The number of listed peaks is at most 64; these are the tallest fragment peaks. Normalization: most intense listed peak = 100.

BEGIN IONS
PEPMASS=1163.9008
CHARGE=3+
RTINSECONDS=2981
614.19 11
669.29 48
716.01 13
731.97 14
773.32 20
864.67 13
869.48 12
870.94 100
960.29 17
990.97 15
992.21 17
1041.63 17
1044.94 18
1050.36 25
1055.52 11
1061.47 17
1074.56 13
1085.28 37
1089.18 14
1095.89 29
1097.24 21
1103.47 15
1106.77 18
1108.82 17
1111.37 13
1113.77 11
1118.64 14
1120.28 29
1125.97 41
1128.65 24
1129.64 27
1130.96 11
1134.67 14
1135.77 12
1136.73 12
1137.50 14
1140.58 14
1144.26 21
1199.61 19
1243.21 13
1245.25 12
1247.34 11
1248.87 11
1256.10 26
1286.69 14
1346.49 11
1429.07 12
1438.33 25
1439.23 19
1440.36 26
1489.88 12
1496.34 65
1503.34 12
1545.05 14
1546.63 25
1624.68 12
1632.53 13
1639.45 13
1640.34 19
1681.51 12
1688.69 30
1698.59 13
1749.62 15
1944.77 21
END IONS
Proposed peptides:
1) IPSTVDSNYQQSSVNQPVNAMSSQAAN[+0.9840]ARPTPK with an M+1 precursor, uncertain, 50%
2) IPSTVDSN[+0.9840]YQQSSVNQPVN[+0.9840]AMSSQAANARPTPK, outside chance, 5%
3) IPSTVDSN[+0.9840]YQQSSVNQPVNAMSSQAAN[+0.9840]ARPTPK, outside chance, 5%
Peak annotations (top candidate): 669.29 (y6); 716.01 (y14++); 870.94 (y17++); 992.21 (y19++); 1041.63 (y20++); 1085.28 (y21++); 1125.97 (y32+++); 1128.65 (y22++); 1130.96 (b21++); 1496.34 (y28++); 1688.69 (y32++); 1944.77 (b18)

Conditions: The peptides result from digestion with trypsin. Fragmentation method: CID. Expect fragment mass errors of up to 0.5 m/z.